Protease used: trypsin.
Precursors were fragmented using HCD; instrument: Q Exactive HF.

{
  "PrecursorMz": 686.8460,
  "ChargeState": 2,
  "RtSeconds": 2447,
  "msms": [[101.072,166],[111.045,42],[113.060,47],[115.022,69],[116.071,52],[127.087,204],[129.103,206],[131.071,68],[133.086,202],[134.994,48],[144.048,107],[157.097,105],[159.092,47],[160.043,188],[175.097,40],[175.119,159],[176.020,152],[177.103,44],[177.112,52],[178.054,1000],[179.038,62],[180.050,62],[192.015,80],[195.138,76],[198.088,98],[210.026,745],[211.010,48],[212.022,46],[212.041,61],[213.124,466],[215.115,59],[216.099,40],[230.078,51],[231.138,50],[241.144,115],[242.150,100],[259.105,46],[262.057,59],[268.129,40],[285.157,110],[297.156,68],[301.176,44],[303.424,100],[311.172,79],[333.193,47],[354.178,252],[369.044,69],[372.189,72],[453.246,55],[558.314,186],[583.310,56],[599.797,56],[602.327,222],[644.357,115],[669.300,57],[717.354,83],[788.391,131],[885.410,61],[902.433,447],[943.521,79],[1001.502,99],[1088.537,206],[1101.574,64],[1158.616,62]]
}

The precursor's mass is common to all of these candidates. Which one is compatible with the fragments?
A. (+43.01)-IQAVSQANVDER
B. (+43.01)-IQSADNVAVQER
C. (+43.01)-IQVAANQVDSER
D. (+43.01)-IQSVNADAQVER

D, peptide (+43.01)-IQSVNADAQVER. Matched b and y ions stand at 4 for A, 7 for B, 4 for C and 10 for D.

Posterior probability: 90%
Peak annotations:
m/z 175.119: y1
m/z 602.327: y5
m/z 717.354: y6
m/z 788.391: y7
m/z 902.433: y8
m/z 1001.502: y9
m/z 1088.537: y10
m/z 157.097: b1
m/z 285.157: b2
m/z 372.189: b3
m/z 885.410: y8-NH3
m/z 599.797: y11-H2O 2+
m/z 268.129: b2-NH3
m/z 354.178: b3-H2O
m/z 453.246: b4-H2O
m/z 129.103: a1
m/z 101.072: imm Q